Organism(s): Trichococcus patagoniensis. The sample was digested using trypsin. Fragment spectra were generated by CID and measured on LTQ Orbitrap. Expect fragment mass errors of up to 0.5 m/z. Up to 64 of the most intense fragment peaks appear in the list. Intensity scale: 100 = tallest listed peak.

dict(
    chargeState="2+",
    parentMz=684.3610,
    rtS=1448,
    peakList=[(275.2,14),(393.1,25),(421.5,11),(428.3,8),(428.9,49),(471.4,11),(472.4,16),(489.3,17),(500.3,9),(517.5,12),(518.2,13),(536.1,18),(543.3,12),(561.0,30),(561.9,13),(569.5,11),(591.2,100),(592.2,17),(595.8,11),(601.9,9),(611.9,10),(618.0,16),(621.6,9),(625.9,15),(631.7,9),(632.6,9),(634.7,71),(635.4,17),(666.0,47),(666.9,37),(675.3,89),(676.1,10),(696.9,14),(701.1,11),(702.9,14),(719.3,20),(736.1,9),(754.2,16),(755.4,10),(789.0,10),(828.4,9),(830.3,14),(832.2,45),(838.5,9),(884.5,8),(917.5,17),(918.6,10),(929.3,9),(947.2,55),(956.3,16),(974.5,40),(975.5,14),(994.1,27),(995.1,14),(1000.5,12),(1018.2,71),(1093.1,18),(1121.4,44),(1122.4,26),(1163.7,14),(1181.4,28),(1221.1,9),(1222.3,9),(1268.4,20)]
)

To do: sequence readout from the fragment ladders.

The precursor at m/z 684.3610, charge 2+, has a neutral mass of 1366.707 Da.

y ladder (C-terminus first), start = water + proton (19.018):
y2 275.2: +256.2 = perhaps K/Q + K/Q
y4 489.3: +214.1 = a gap that may be D + V, or L/I + T (this step gives no order)
y5 618.0: +128.7 = E
y6 719.3: +101.3 = T
y7 832.2: +112.9 = L/I
y8 947.2: +115.0 = D
y9 1018.2: +71.0 = A
y10 1181.4: +163.2 = Y
y11 1268.4: +87.0 = S
Spacing between the final y ion and MH+: 99.3 = V

b-ion ladder, read starting at the N-terminus, from a single proton (1.007):
b 536.1: +535.1 = a stretch of undetermined residues
b 994.1: +458.0 = a stretch of undetermined residues
b 1093.1: +99.0 = V
Beyond the last b ion, up to the whole peptide (MH+, less water): 256.6 = a gap that may be C(+57.02) + P, or K/Q + K/Q (this step gives no order)

b 994.1 plus y 489.3 differs from the neutral mass plus two protons by 114.7 = D

From these steps alone: VSYADLTEDV[gap 256.2]. Read L as L or I.

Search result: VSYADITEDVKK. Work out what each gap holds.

256.2 = KK (calculated 256.190)
Total: 1366.698 Da calculated, 1366.707 Da from the precursor.

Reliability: 99%
Peak identities: 275.2 y2 +KK, 489.3 y4 +DV, 618.0 y5 +E, 719.3 y6 +T, 832.2 y7 +I, 947.2 y8 +D, 1018.2 y9 +A, 1181.4 y10 +Y, 591.2 y10^2, 1268.4 y11 +S, 634.7 y11^2, 536.1 b5, 994.1 b9, 1093.1 b10 +V, 701.1 y6-H2O, 518.2 b5-H2O, 393.1 a4, 675.3 prec-H2O^2, 995.1 b9 isotope